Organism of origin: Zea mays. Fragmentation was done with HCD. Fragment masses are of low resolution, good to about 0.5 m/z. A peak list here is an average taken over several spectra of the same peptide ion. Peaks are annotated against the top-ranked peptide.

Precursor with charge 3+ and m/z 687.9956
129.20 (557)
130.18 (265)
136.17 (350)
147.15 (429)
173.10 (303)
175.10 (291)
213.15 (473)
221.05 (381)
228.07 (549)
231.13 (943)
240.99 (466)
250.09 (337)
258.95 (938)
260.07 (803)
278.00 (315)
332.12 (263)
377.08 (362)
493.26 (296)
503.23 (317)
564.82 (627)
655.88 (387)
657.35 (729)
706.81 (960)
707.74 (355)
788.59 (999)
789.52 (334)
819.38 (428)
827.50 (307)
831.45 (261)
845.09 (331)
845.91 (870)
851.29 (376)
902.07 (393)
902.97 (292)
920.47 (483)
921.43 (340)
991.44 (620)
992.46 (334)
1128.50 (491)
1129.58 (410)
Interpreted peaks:
ion	m/z
y1	147.15
y5	503.23
y8	819.38
y9	920.47
y10	991.44
y11	1128.50
y11^2	564.82
y11^3	377.08
y13^2	657.35
y14^2	706.81
y15^2	788.59
y16^2	845.91
b2	258.95
b17^2	902.07
a2	231.13
immonium Y	136.17
y9 iso1	921.43
y10 iso1	992.46
y11 iso1	1129.58
Best match: EEIN[Deamidated]YVNAHATSTQAGDLK (confidence 0.95)
PTMs: deamidation on N4
Formula: C87H136N24O34
Monoisotopic mass: 2060.9651 Da
Intensity explained: 58%
Order not fixed by the main ion series: N7-A8, S12-Q14, A15-D17